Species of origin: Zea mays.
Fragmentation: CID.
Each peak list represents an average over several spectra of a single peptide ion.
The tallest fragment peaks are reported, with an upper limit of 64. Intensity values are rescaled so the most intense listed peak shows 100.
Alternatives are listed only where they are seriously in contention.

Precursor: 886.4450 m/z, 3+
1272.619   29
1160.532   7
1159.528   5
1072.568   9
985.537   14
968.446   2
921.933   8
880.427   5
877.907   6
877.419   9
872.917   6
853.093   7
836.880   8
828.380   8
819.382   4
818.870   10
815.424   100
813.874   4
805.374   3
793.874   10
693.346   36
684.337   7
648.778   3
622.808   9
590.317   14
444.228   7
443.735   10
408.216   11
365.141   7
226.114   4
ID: DLLEEFQHFLPDTSVAPQAVASSR
Confidence: 90%
Lower-ranked matches: none
Formula: C118H181N31O39
Calculated mass: 2656.3133 Da
Matched intensity: 80%
Cleavages seen: 7 of 23
Residues whose order the peaks leave open: D1-F9, P11-T13, P17-Q18, A19-R24
Peaks accounted for: int(PQ) = 226.114, y8++ = 408.216, y9++ = 443.735, y6+ = 590.317, y14-H2O++ = 684.337, y14++ = 693.346, y8+ = 815.424, b14-NH3++ = 828.380, b14++ = 836.880, b15-H2O++ = 877.419, b15-NH3++ = 877.907, parent-H2O+++ = 880.427, b16++ = 921.933, y10+ = 985.537, y11+ = 1072.568, b9+ = 1159.528, b9+ isotope = 1160.532, b10+ = 1272.619